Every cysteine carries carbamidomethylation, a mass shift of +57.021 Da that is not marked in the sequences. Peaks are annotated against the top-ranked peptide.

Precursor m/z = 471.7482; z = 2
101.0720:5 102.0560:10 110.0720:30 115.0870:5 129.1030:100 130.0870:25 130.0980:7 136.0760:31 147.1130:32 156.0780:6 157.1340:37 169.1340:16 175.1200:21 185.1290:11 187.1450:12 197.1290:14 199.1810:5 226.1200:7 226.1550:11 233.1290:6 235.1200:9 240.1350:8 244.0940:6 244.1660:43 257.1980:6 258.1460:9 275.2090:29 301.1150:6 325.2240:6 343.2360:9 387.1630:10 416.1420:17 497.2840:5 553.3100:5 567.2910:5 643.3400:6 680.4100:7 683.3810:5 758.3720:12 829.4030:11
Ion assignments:
147.1130: y1 +K
244.1660: y2 +P
343.2360: y3 +V
643.3400: y6 +GNE
758.3720: y7 +D
829.4030: y8 +A
185.1290: b2 +LA
129.1030: y1-H2O
130.0870: y1-NH3
226.1550: y2-H2O
325.2240: y3-H2O
157.1340: a2
244.0940: internal-ADG
301.1150: internal-GNE
416.1420: internal-DGNE
102.0560: imm E
Best match: LADGNEVPK
Est. probability: 99%
Runners-up: -
Modified residues: none | Calculated mass: 941.4818 Da | Precursor error: +0.0 ppm | Backbone bonds with an ion: 6 of 8 | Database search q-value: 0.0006 | Protein: cysteine--tRNA ligase (NCU05642, Q7S618) | Protein positions: 818-826 | Protein's organism: Neurospora crassa | Observed mass: 941.482 Da | Order taken from the database: G4-E6

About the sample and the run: The biological material was derived from Neurospora crassa. Experimental condition: strain: FGSC 2489; genotype: wild type; medium: Vogel's salts, pre-grown on 2% sucrose; treatment: D-xylose; dose: 2 mM; time: 2 minute. Digestion protease: trypsin. What were the spectra measured on? Q Exactive.